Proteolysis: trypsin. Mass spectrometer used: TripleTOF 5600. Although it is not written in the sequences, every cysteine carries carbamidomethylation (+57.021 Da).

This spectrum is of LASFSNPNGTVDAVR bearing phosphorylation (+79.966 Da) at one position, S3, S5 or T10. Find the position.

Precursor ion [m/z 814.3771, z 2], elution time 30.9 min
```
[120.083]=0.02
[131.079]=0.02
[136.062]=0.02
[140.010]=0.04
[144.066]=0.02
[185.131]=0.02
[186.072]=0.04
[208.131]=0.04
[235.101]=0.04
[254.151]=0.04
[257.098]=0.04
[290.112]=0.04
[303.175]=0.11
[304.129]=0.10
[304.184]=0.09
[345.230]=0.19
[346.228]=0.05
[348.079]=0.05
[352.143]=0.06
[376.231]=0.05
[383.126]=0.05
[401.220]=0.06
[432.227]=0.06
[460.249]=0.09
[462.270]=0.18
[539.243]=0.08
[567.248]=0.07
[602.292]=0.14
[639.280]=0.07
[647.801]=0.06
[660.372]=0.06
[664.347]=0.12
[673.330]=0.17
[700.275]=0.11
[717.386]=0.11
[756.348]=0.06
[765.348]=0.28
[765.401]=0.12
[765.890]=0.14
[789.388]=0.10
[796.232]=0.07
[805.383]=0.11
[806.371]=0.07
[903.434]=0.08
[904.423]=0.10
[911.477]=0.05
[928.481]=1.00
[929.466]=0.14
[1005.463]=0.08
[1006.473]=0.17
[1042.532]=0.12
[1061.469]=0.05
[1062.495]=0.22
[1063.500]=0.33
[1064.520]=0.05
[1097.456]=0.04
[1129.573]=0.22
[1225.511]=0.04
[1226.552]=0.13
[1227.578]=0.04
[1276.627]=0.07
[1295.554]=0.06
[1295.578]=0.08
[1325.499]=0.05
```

Evidence: y11 at 1129.573 and y12 at 1276.627. Fits S3. Does not fit S5. Supporting ion data: y9 at 928.481, y10 at 1042.532 and y11 at 1129.573. Fit: S3, not T10. The modified residue is S3: LAS[Phospho]FSNPNGTVDAVR.

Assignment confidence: 99%
Identified fragments:
immonium F: 120.083
b2: 185.131
b3-H3PO4: 254.151
y3: 345.230
b4-H3PO4: 401.220
y4: 460.249
b6-H3PO4: 602.292
y6: 660.372
y13-H3PO4(2+): 673.330
b6: 700.275
y7: 717.386
prec-H3PO4(2+): 765.401
prec-H2O(2+): 805.383
y9-NH3: 911.477
y9: 928.481
y10: 1042.532
y11: 1129.573
y12: 1276.627